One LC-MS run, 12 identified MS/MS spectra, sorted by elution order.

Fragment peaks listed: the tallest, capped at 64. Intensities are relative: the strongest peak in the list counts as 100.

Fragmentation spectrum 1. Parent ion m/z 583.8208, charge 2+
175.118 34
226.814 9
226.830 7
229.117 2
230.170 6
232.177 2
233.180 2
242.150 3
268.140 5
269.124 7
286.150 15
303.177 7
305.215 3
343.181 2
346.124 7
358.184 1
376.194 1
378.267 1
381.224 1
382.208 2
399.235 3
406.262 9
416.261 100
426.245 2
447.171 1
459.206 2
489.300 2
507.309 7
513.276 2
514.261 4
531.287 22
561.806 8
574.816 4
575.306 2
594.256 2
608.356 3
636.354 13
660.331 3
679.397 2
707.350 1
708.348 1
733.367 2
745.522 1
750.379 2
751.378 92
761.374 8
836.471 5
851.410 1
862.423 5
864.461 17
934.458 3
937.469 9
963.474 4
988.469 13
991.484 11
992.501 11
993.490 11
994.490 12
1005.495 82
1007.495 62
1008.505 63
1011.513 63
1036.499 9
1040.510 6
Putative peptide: [+304.2071]-TTEDIQR
How sure: very high
Alternatives: none close
Elemental formula: C42[13C]7H84N12[15N]2O18
Fragment matches: y_1 (175.12), int(DI) (229.12), int(IQ) (242.15), y_2-NH3 (286.15), y_2 (303.18), intact tag (305.22), int(TED) (346.12), a_1 (378.27), y_3-NH3 (399.24), b_1 (406.26), y_3 (416.26), int(TEDI) (459.21), b_2-H2O (489.30), b_2 (507.31), y_4-H2O (513.28), y_4-NH3 (514.26), y_4 (531.29), p-H2O²⁺ (574.82), p-NH3²⁺ (575.31), a_3 (608.36), b_3 (636.35), y_5 (660.33), b_4-H2O (733.37), b_4 (751.38), y_6 (761.37), a_5 (836.47), b_5 (864.46)

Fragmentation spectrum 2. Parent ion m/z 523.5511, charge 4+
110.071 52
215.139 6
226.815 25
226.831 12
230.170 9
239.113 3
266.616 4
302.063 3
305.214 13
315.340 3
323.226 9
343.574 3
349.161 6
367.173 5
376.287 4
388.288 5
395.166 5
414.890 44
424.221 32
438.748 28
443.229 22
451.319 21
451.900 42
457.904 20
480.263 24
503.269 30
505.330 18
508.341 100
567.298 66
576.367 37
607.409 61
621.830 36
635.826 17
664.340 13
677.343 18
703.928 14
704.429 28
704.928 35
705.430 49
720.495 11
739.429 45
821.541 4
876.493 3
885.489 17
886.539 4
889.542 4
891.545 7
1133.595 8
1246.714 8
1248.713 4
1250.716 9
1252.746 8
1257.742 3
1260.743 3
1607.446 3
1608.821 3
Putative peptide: [+304.2071]-VTAYHEAGHTLVGK[+304.2071]
How sure: very high
Alternatives: none close
Elemental formula: C82[13C]14H153N21[15N]4O26
Protein's organism: Bdellovibrio bacteriovorus
Fragment matches: immonium H (110.07), int(TL) (215.14), int(HT) (239.11), intact tag (305.21), int(AGHT) (367.17), a_1 (376.29), int(HEAG) (395.17), b_9³⁺ (424.22), b_5²⁺ (438.75), y_1 (451.32), b_10³⁺ (457.90), b_6²⁺ (503.27), b_2 (505.33), y_2 (508.34), b_8²⁺ (567.30), b_3 (576.37), y_3 (607.41), b_9²⁺ (635.83), b_10-H2O²⁺ (677.34), y_4 (720.50), b_4 (739.43), y_5 (821.54), b_5 (876.49), b_8 (1133.60)

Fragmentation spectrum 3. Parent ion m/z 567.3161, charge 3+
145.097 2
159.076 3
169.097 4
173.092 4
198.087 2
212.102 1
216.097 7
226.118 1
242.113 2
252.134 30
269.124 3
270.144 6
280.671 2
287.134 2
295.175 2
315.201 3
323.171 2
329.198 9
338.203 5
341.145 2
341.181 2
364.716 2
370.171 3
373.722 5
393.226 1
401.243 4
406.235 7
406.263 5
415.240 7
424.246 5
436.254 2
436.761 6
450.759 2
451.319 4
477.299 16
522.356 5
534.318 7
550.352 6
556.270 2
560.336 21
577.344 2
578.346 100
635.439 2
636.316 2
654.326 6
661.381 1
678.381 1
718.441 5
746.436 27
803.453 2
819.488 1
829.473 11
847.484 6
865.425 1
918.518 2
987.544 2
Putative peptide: [+304.2071]-MMSPNEALAK[+304.2071]
How sure: high
Alternatives: none close
Elemental formula: C61[13C]14H128N14[15N]4O21S2
Protein's organism: Bdellovibrio bacteriovorus
Fragment matches: b_1 (436.25), y_1 (451.32), y_2 (522.36), y_3 (635.44), b_3-H2O (636.32), b_3 (654.33), b_5 (865.43)

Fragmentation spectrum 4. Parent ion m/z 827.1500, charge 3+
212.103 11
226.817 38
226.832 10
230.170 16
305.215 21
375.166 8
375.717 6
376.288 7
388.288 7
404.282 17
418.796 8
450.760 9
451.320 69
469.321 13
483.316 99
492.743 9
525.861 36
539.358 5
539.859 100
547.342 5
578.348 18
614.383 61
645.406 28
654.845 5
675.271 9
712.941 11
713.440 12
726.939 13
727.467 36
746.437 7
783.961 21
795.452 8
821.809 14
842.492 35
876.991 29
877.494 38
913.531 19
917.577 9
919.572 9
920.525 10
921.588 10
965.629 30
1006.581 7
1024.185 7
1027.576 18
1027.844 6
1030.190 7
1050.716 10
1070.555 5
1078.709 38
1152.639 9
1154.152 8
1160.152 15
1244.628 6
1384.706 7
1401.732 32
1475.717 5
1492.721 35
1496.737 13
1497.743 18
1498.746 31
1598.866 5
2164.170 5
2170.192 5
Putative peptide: [+304.2071]-VK[+304.2071]EIPNYNADLYK[+304.2071]
How sure: very high
Alternatives: none close
Elemental formula: C96[13C]21H186N20[15N]6O31
Protein's organism: Bdellovibrio bacteriovorus
Fragment matches: int(PN) (212.10), intact tag (305.22), int(PNY) (375.17), a_1 (376.29), b_1 (404.28), b_2²⁺ (418.80), y_1 (451.32), b_3²⁺ (483.32), b_4²⁺ (539.86), y_2 (614.38), b_6²⁺ (645.41), int(PNYNAD) (675.27), b_7²⁺ (726.94), y_3 (727.47), b_8²⁺ (783.96), y_4 (842.49), b_10²⁺ (876.99), b_10²⁺ M+1 (877.49), y_5 (913.53), b_3 (965.63), y_6 (1027.58), a_4 (1050.72), b_4 (1078.71), y_9-NH3 (1384.71), y_9 (1401.73)

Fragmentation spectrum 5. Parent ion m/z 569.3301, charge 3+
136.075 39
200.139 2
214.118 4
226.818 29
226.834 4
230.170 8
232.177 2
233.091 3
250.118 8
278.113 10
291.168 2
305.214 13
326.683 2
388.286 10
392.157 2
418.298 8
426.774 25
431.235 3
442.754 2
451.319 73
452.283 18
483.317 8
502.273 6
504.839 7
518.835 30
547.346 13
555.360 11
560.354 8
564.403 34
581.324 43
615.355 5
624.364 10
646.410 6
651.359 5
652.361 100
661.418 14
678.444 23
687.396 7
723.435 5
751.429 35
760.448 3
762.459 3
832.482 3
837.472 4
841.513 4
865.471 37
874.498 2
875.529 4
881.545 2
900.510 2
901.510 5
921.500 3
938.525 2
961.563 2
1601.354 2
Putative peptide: [+304.2071]-FEAVNYNLK[+304.2071]
How sure: very high
Alternatives: none close
Elemental formula: C67[13C]14H126N14[15N]4O21
Protein's organism: Bdellovibrio bacteriovorus
Fragment matches: immonium Y (136.08), int(VN) (214.12), int(NY-CO) (250.12), int(NY) (278.11), intact tag (305.21), int(NYN) (392.16), y_1 (451.32), b_1 (452.28), y_2 (564.40), b_2 (581.32), a_3 (624.36), b_3 (652.36), y_3-NH3 (661.42), y_3 (678.44), a_4 (723.44), b_4 (751.43), a_5 (837.47), y_4 (841.51), b_5 (865.47), y_5-NH3 (938.53)

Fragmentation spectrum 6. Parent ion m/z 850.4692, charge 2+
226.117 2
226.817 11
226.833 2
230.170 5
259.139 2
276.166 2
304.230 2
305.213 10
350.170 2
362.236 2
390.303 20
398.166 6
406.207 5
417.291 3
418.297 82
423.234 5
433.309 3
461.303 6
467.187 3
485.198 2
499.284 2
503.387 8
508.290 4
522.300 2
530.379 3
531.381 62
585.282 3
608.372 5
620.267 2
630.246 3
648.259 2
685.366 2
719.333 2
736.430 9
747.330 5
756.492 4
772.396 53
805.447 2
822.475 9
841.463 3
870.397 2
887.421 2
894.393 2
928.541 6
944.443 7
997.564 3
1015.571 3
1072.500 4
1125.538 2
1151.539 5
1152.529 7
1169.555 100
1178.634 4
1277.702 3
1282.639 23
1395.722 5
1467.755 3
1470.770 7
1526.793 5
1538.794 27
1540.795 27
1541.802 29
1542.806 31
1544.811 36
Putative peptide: [+304.2071]-LIPQGDSYVFTR
How sure: very high
Alternatives: none close
Elemental formula: C72[13C]7H123N17[15N]2O22
Protein's organism: Bdellovibrio bacteriovorus
Fragment matches: int(PQ) (226.12), y_2-NH3 (259.14), y_2 (276.17), intact tag (305.21), int(SYV) (350.17), a_1 (390.30), int(PQGD) (398.17), y_3-NH3 (406.21), b_1 (418.30), y_3 (423.23), int(PQGDS) (485.20), a_2 (503.39), y_4 (522.30), b_2 (531.38), y_10²⁺ (585.28), int(PQGDSY) (648.26), y_5 (685.37), b_4 (756.49), y_6 (772.40), p-H2O²⁺ (841.46), y_7-NH3 (870.40), y_7 (887.42), b_6 (928.54), y_8 (944.44), b_7-H2O (997.56), b_7 (1015.57), y_9 (1072.50), y_10-H2O (1151.54), y_10-NH3 (1152.53), y_10 (1169.56), b_8 (1178.63), b_9 (1277.70), y_11 (1282.64)

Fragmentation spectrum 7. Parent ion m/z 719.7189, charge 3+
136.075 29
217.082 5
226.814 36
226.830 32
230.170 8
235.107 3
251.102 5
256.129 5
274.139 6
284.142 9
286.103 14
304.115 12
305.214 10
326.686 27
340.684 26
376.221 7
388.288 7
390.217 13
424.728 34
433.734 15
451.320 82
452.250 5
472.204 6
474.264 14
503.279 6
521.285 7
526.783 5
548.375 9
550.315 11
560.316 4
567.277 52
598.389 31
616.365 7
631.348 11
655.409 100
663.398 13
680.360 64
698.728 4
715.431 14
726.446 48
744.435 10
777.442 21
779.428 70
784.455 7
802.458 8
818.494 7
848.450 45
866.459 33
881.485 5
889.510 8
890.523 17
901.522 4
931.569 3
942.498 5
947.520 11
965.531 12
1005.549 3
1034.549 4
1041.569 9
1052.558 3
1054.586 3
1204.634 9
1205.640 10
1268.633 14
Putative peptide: [+304.2071]-M[+15.9949]DLVSVSTDYAGFK[+304.2071]
How sure: very high
Alternatives: none close
Elemental formula: C84[13C]14H155N17[15N]4O30S
Protein's organism: Bdellovibrio bacteriovorus
Fragment matches: immonium Y (136.08), int(TD) (217.08), int(YA) (235.11), int(SVS-H2O) (256.13), int(SVS) (274.14), int(STD-H2O) (286.10), int(STD) (304.12), intact tag (305.21), y_1 (451.32), b_1 (452.25), b_2-CH4SO (503.28), b_2 (567.28), y_2 (598.39), b_3-CH4SO (616.37), y_3 (655.41), b_3 (680.36), b_4-CH4SO (715.43), y_4 (726.45), b_4 (779.43), b_5-CH4SO (802.46), b_5-H2O (848.45), b_5 (866.46), y_5 (889.51), b_6-H2O (947.52), b_6 (965.53), b_7-H2O (1034.55), b_7 (1052.56), b_9-CH4SO (1204.63), b_9-CH4SO M+1 (1205.64), b_9 (1268.63)

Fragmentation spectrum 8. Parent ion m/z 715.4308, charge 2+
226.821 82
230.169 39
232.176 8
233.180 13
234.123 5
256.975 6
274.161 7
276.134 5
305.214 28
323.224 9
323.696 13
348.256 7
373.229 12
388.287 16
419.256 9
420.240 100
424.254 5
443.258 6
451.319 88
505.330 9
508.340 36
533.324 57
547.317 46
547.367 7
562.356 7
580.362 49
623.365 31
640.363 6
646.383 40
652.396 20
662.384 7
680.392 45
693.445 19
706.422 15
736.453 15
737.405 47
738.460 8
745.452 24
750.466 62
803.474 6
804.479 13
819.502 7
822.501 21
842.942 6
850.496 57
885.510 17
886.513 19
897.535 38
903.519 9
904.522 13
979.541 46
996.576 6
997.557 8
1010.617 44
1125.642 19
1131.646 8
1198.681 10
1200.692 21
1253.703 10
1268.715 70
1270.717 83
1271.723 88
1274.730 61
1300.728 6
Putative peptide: [+304.2071]-DLFGIEK[+304.2071]
How sure: very high
Alternatives: none close
Elemental formula: C54[13C]14H110N10[15N]4O18
Protein's organism: Bdellovibrio bacteriovorus
Fragment matches: intact tag (305.21), b_1 (420.24), y_1 (451.32), a_2 (505.33), b_2 (533.32), y_2-H2O (562.36), y_2 (580.36), a_3 (652.40), b_3-H2O (662.38), b_3 (680.39), y_3 (693.45), p-H2O²⁺ (706.42), y_4 (750.47), a_5 (822.50), b_5 (850.50), y_5 (897.54), b_6 (979.54), y_6 (1010.62)
Probable second peptide in the scan: [+304.2071]-NQVVGTINFQLDGK[+304.2071], 3+, precursor 714.41. Ions: y_2 (508.34), b_2 (547.32), y_3 (623.37), b_3 (646.38), y_4 (736.45), b_4 (745.45), b_6 (903.52)

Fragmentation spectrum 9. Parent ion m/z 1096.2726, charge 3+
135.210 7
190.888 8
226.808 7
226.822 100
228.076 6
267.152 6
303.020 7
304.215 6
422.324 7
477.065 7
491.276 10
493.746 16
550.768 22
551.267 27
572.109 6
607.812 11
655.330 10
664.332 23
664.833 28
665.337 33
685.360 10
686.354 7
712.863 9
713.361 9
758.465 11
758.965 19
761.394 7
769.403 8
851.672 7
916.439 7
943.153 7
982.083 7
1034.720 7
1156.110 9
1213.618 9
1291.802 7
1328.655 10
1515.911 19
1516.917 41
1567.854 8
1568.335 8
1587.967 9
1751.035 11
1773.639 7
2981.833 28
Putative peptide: [+304.2071]-ADGHTEANLNPLYAPQAGELLSLK[+304.2071]R
How sure: high
Alternatives: none close
Elemental formula: C133[13C]14H238N36[15N]4O44
Protein's organism: Bdellovibrio bacteriovorus
Fragment matches: y_2²⁺ (304.22), b_2 (491.28), b_7²⁺ (493.75), b_8²⁺ (550.77), b_8²⁺ M+1 (551.27), b_10-H2O²⁺ (655.33), b_10²⁺ (664.33), b_10²⁺ M+1 (664.83), b_10²⁺ M+2 (665.34), b_4 (685.36), b_11²⁺ (712.86), b_11²⁺ M+1 (713.36), y_11²⁺ (758.47), y_11²⁺ M+1 (758.97), b_12²⁺ (769.40), b_9 (1213.62), y_11 (1515.91)

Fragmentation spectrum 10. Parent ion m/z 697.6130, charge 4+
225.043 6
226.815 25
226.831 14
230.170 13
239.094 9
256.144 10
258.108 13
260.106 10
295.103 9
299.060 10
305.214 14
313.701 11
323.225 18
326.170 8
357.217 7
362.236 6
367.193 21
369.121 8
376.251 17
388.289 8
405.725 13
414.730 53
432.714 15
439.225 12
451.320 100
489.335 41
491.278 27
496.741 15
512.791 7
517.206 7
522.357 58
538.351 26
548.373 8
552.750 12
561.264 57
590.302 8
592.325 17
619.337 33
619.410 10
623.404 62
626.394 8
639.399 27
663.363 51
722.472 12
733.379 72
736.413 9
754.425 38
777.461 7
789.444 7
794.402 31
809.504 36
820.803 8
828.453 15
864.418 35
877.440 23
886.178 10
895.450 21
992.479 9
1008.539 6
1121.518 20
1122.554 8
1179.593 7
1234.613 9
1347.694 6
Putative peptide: [+304.2071]-GETAMTINGPWAWSNIDTSK[+304.2071]
How sure: very high
Alternatives: none close
Elemental formula: C111[13C]14H193N27[15N]4O38S
Protein's organism: Escherichia coli
Fragment matches: intact tag (305.21), b_1 (362.24), y_1 (451.32), b_2 (491.28), y_2 (538.35), b_3 (592.33), y_3 (639.40), b_4 (663.36), y_4-H2O (736.41), y_4 (754.43), b_5 (794.40), b_6-H2O (877.44), b_6 (895.45), b_7 (1008.54), b_9 (1179.59)

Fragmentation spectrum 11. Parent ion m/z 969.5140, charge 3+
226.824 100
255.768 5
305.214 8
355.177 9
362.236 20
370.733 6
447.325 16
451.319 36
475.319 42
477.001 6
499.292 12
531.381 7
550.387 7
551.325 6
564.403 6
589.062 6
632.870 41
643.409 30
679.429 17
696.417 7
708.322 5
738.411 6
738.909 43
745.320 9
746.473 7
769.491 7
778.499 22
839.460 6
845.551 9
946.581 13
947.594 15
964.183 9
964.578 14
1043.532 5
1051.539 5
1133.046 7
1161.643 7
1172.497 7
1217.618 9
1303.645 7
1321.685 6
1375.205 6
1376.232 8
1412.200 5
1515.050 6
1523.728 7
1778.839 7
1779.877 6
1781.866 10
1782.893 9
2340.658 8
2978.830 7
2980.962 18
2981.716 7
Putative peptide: [+304.2071]-GIPAPWAYVSDTNEHWVEVK[+304.2071]
How sure: high
Alternatives: none close
Elemental formula: C123[13C]14H202N28[15N]4O37
Protein's organism: Bdellovibrio bacteriovorus
Fragment matches: intact tag (305.21), int(APW) (355.18), b_1 (362.24), a_2 (447.33), y_1 (451.32), b_2 (475.32), y_2 (550.39), y_6²⁺ (551.33), b_4 (643.41), y_3 (679.43), y_4 (778.50), y_5 (964.58)

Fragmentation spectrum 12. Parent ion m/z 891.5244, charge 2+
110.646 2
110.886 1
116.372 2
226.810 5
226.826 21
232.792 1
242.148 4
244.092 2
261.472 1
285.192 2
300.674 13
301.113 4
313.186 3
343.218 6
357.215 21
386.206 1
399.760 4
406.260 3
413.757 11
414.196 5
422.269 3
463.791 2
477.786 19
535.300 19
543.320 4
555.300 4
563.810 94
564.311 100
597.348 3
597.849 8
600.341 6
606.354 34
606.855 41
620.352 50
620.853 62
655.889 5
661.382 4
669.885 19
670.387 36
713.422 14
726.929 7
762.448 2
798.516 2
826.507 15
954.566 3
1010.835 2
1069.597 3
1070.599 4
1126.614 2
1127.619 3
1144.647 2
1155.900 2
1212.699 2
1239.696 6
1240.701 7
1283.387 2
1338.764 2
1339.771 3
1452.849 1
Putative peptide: [+304.2071]-THGLIQDGLVLAGAL
How sure: very high
Alternatives: none close
Elemental formula: C74[13C]7H137N19[15N]2O23
Protein's organism: Bdellovibrio bacteriovorus
Fragment matches: y_3-H2O (242.15), int(QDG) (301.11), y_4-H2O (313.19), b_1 (406.26), int(IQDG) (414.20), b_7²⁺ (535.30), b_2 (543.32), b_8-NH3²⁺ (555.30), b_8²⁺ (563.81), b_8²⁺ M+1 (564.31), b_3 (600.34), b_9²⁺ (620.35), b_9²⁺ M+1 (620.85), b_10²⁺ (669.89), b_4 (713.42), a_5 (798.52), b_5 (826.51), b_6 (954.57), b_7 (1069.60), b_7 M+1 (1070.60), b_8 (1126.61), b_8 M+1 (1127.62), b_9 (1239.70), b_9 M+1 (1240.70), b_10 (1338.76)

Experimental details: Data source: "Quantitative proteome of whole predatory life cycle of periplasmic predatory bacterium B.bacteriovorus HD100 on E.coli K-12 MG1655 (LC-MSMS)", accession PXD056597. The biological material was derived from Bdellovibrio bacteriovorus HD100. Sample details: strain: HD100 and K-12 MG1655; material: cell pellet; genotype: wild type; medium: Ca/HEPES buffer. Enzyme used for proteolysis: trypsin. Source instrument: Orbitrap Fusion Lumos.